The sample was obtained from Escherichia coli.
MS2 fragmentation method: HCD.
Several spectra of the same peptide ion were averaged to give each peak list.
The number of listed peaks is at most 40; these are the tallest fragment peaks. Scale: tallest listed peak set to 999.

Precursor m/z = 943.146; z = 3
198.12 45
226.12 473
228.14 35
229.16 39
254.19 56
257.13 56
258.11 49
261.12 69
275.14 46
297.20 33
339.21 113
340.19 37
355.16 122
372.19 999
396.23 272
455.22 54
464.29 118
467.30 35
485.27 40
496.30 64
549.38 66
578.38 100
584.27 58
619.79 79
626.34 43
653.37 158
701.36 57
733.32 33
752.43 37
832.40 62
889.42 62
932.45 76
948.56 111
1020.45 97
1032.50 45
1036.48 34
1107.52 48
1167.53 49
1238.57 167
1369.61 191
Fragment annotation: 275.14 = y2, 372.19 = y3, 485.27 = y4, 653.37 = y6, 752.43 = y7, 948.56 = y9, 733.32 = b6, 832.40 = b7, 889.42 = b8, 1020.45 = b9, 1167.53 = b10, 1238.57 = b11, 257.13 = y2-H2O, 258.11 = y2-NH3, 355.16 = y3-NH3, 198.12 = internal-PQ-CO, 226.12 = internal-PQ, 228.14 = internal-LN, 339.21 = internal-IPQ, 340.19 = internal-PLE, 396.23 = internal-PALN, 455.22 = internal-PLED, 464.29 = internal-PVVPA, 701.36 = internal-PLEDFV
Best hit: MPLEDFVGMFAM(ox)PALNVPVVPAIPQQ
Estimated probability: 0.90
Modified residues: oxidation on M12; Monoisotopic mass: 2826.4159 Da; Explained intensity: 76%; Residues whose order the peaks leave open: M1-F6, M12-V17, P18-V19, P21-A22